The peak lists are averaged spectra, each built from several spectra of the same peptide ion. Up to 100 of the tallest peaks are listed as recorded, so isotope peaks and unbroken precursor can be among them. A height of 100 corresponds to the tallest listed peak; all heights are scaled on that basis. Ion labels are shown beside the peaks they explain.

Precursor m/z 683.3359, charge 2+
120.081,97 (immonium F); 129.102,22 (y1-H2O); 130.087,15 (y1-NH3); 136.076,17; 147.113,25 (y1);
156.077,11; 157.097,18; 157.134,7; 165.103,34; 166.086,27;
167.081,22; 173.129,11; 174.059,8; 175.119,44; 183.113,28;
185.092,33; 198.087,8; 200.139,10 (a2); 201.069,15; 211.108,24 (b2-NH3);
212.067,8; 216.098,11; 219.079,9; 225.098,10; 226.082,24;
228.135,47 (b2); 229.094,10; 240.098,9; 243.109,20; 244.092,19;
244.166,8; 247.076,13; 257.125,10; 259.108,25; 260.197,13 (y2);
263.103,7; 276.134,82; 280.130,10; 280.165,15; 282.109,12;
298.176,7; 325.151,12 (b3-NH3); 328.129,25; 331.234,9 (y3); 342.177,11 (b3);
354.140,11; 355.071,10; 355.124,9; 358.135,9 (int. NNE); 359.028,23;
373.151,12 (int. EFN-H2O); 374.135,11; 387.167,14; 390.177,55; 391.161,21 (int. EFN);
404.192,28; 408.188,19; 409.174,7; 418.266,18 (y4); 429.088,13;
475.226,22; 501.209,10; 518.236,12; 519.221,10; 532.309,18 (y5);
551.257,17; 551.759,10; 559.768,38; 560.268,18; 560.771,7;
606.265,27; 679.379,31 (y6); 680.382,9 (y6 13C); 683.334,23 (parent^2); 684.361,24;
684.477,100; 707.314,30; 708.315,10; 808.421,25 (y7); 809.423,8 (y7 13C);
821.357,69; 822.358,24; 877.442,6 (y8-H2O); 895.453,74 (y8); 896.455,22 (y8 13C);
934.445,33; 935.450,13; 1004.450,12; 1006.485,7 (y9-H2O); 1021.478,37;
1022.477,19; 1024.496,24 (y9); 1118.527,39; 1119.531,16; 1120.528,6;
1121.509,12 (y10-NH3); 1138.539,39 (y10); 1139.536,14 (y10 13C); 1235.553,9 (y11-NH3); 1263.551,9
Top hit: LNNESEFNSALK 99%
Modified residues: none
Formula: C58H92N16O22
Matched intensity: 32%
Backbone bonds with an ion: 10 of 11
Residues whose order the peaks leave open: L1-N2

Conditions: organism=Escherichia coli. Precursor fragmentation: HCD.